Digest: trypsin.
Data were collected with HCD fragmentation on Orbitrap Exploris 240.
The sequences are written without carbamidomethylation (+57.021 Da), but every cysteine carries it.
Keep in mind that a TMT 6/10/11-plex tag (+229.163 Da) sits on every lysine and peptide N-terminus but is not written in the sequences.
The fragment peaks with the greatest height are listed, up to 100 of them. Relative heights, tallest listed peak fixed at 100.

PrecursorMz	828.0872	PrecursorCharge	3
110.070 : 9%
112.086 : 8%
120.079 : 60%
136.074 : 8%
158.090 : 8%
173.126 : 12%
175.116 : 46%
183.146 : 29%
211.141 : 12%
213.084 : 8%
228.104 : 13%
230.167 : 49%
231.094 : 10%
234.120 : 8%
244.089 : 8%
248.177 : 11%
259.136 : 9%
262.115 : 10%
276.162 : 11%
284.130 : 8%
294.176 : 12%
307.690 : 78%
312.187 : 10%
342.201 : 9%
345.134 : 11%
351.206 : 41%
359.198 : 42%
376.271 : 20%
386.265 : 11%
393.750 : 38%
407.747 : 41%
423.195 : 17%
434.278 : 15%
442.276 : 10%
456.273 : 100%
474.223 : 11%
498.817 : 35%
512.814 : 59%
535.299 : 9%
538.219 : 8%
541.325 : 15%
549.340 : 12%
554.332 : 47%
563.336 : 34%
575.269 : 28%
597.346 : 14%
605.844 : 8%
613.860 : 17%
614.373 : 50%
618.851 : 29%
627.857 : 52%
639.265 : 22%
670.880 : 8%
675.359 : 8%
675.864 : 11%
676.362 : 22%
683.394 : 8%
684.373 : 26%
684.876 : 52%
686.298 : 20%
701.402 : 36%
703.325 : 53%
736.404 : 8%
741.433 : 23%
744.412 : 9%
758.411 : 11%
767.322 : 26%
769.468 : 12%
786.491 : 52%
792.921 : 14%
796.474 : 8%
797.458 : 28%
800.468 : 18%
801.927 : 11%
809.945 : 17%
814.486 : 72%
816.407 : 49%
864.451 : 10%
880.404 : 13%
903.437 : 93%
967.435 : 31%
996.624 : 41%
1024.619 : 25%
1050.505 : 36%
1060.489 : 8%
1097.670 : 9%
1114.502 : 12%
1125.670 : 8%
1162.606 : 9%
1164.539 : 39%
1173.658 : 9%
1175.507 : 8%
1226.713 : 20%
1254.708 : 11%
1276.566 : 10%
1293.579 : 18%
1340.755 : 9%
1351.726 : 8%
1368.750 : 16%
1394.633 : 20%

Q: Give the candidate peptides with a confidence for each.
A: RIDSLPLTENFSLQTDM(ox)TR, very high, 99%

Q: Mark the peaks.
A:
  456.273 b6 2+
  903.437 y8-CH4SO
  307.690 b3 2+
  814.486 b5
  120.079 imm(F)
  512.814 b7 2+
  703.325 y6-CH4SO
  627.857 b9 2+
  786.491 a5
  684.876 b10 2+
  614.373 b3
  816.407 y7-CH4SO
  230.167 cleaved tag
  554.332 b8-H2O 2+
  175.116 y1
  359.198 y3-CH4SO
  407.747 b5 2+
  996.624 a7
  351.206 b4 2+
  1164.539 y10-CH4SO
  1050.505 y9-CH4SO
  701.402 b4
  563.336 b8 2+
  967.435 y8
  618.851 b9-H2O 2+
  183.146 LP-CO internal
  797.458 b5-NH3
  575.269 y5-CH4SO
  767.322 y6
  684.373 b4-NH3
  1024.619 b7
  676.362 b10-NH3 2+
  639.265 y5
  1226.713 a9
  1394.633 y12-CH4SO
  1293.579 y11-CH4SO
  423.195 y3
  1368.750 b10
  597.346 b3-NH3
  792.921 b12-H2O 2+
  880.404 y7
  1114.502 y9
  211.141 LP internal
  294.176 PLT-H2O internal
  1254.708 b9
  474.223 y4-CH4SO
  386.265 b1
  758.411 b11 2+
  801.927 b12 2+
  345.134 TEN internal
  276.162 y2
  312.187 PLT internal
  231.094 TE internal
  262.115 NF internal
  1340.755 a10
  259.136 y2-NH3
  1097.670 a8
  342.201 b4-H2O 2+
  112.086 imm(R-NH3)
  683.394 b4-H2O
  1351.726 b10-NH3
  244.089 EN internal
  538.219 y4
  1125.670 b8
  213.084 TE-H2O internal
  796.474 b5-H2O
  158.090 y1-NH3
  234.120 NF-CO internal

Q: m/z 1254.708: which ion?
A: The peak at m/z 1254.708 is assigned to b9, which represents the first 9 residues (RIDSLPLTE), charge 1+.

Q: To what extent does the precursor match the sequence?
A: The m/z should be 828.0985 in theory, so the error is -13.6 ppm.

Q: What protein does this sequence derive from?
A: Adenomatous polyposis coli protein (Apc, Q61315), residues 166 to 184.

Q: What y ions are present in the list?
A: y1, y2, y3, y4, y5, y6, y7, y8 and y9.